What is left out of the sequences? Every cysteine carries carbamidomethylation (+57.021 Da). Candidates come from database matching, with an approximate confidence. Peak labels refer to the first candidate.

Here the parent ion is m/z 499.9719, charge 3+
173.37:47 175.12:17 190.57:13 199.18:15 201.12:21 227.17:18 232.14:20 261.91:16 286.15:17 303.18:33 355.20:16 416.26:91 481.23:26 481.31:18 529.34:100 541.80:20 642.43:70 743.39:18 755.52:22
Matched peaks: 175.12 is y1 | 416.26 is y4 | 529.34 is y5 | 642.43 is y6 | 755.52 is y7 | 743.39 is b7 | 199.18 is int. LI-28 | 201.12 is int. SL | 227.17 is int. LI
Hits: {"ELIKDGSLLIGALR": 0.90}
Modified residues: none
Elemental formula: C67H120N18O20
Monoisotopic mass: 1496.8926 Da
Precursor error: +0.8 ppm
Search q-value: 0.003
Order not fixed by the main ion series: E1-S7, G11-L13

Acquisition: Digestion of the proteins employed trypsin. Instrument = LTQ Orbitrap Velos; fragmentation = HCD.